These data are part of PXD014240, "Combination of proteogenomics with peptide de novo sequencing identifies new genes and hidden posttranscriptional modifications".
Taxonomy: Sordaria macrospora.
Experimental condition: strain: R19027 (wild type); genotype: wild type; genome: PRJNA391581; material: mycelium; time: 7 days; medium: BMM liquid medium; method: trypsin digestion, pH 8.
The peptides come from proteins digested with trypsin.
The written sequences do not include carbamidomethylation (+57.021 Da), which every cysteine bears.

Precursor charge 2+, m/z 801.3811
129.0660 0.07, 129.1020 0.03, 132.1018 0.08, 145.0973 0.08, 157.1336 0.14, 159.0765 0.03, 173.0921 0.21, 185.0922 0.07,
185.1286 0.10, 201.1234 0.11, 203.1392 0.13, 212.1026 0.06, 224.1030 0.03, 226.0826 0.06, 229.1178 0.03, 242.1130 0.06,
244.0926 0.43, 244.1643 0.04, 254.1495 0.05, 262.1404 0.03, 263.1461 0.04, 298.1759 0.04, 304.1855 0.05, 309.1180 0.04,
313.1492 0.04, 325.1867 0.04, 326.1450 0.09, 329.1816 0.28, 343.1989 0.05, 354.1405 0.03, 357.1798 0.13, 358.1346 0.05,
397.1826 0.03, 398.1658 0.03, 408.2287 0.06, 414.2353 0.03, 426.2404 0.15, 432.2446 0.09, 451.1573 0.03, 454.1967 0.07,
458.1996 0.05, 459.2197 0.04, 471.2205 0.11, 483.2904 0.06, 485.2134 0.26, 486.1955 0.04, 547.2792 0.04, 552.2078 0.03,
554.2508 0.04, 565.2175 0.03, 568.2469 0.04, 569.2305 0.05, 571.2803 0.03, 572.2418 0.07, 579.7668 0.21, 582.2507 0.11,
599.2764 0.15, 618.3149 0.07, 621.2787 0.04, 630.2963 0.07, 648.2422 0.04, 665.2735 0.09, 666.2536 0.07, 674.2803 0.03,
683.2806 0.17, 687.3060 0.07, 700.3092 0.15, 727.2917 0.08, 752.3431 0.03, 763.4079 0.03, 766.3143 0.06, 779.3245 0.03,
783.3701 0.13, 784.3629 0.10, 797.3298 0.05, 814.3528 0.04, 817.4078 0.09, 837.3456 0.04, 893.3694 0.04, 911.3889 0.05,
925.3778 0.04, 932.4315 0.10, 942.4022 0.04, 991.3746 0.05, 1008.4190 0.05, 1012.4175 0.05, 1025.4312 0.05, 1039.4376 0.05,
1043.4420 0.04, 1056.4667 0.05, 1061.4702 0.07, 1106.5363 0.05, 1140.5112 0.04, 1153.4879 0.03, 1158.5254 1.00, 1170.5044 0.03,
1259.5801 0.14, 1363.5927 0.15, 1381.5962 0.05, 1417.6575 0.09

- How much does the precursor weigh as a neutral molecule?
  Multiplying (m/z − 1.00728) by 2 gives a neutral mass of 1600.748 Da.

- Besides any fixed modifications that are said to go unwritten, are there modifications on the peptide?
  No.

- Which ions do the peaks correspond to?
  262.1404 -> y2+ +DK; 432.2446 -> y4+ +GL; 547.2792 -> y5+ +D; 618.3149 -> y6+ +A; 817.4078 -> y8+ +AQ; 932.4315 -> y9+ +D; 1061.4702 -> y10+ +E; 1158.5254 -> y11+ +P; 579.7668 -> y11++; 1259.5801 -> y12+ +T; 630.2963 -> y12++; 1417.6575 -> y14+ +GT; 185.1286 -> b2+ +AL; 343.1989 -> b4+ +GT; 1170.5044 -> b12+; 129.1020 -> y1-H2O+; 414.2353 -> y4-H2O+; 458.1996 -> y9-NH3++; 1140.5112 -> y11-H2O+; 621.2787 -> y12-H2O++; 700.3092 -> y14-H2O++; 325.1867 -> b4-H2O+; 426.2404 -> b5-H2O+; 1153.4879 -> b12-NH3+; 157.1336 -> a2+; 244.0926 -> internal ADG; 357.1798 -> internal GTTP

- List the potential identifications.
  ALGTTPEDAQADGLDK, very likely, 90%

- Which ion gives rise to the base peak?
  You are looking at y11+ at m/z 1158.5254, which corresponds to the last 11 residues (PEDAQADGLDK), charge 1+.

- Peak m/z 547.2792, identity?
  The ion y5+ gives the peak at m/z 547.2792; it corresponds to the last 5 residues (DGLDK), charge 1+.

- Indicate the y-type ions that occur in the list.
  y2, y4, y5, y6, y8, y9, y10, y11, y12 and y14.